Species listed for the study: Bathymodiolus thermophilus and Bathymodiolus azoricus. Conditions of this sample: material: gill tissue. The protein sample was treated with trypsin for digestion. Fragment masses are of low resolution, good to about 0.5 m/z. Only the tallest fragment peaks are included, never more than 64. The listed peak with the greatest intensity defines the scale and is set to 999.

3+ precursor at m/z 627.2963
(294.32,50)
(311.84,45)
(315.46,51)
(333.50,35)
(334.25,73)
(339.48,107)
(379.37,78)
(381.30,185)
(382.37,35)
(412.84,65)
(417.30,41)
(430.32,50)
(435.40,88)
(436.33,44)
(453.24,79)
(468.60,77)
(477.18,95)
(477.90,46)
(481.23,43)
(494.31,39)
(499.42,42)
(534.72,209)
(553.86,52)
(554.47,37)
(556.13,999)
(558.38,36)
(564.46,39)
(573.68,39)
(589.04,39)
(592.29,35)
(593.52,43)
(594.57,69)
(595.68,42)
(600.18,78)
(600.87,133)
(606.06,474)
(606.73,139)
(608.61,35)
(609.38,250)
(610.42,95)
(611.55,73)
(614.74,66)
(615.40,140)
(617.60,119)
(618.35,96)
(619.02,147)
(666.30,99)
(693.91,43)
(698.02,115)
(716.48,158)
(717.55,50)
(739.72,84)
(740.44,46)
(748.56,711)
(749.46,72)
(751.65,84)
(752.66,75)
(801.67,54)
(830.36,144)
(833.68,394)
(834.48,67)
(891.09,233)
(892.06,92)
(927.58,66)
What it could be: {"VDGITGLRDESDKDGM(+15.99)R": 0.99}
Modifications: oxidation on M16
Elemental formula: C74H126N24O31S
Monoisotopic mass: 1878.8742 Da
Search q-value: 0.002
Observed mass: 1878.867 Da
Peak annotations:
ion	m/z
y8++ or y4-NH3+	477.18
y4+	494.31
y9++	534.72
y15+++	556.13
b13++	693.91
y12++	698.02
y13++	748.56
b14++	751.65
y15++	833.68
y16++	891.09
b9+	927.58